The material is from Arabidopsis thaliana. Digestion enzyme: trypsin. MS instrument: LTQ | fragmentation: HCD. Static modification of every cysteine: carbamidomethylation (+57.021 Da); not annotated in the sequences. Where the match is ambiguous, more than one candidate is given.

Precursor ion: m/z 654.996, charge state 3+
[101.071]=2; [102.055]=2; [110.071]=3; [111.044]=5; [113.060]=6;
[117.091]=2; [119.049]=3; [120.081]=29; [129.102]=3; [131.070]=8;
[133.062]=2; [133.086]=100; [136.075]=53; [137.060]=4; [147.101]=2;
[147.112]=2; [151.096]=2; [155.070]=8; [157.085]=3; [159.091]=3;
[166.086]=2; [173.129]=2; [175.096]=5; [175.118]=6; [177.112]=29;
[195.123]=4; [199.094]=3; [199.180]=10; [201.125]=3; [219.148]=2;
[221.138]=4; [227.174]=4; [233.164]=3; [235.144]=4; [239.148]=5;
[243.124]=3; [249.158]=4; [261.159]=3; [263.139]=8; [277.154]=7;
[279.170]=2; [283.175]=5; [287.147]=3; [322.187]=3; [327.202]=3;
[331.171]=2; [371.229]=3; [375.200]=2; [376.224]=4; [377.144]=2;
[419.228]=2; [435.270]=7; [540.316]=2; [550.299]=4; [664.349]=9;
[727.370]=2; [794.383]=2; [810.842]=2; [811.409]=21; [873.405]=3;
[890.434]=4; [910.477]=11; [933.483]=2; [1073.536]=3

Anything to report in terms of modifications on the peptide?
Modifications to report: none.

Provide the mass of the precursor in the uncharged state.
Taking the proton mass 1.00728 off the m/z and then multiplying by 3 gives 1961.966 Da.

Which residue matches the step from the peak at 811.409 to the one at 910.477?
Gap 99.068: valine (V), residue mass 99.068.

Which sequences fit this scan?
1. LISNQGNYYVFNDIFR (firm, 99%)

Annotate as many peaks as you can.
{"175.118": "y1", "322.187": "y2", "435.270": "y3", "550.299": "y4", "664.349": "y5", "811.409": "y6", "910.477": "y7", "1073.536": "y8", "227.174": "b2", "727.370": "b7", "890.434": "b8", "794.383": "y6-NH3", "873.405": "b8-NH3", "199.180": "a2", "377.144": "FND internal", "101.071": "imm(Q)", "120.081": "imm(F)", "136.075": "imm(Y)"}

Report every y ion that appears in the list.
y1, y2, y3, y4, y5, y6, y7 and y8.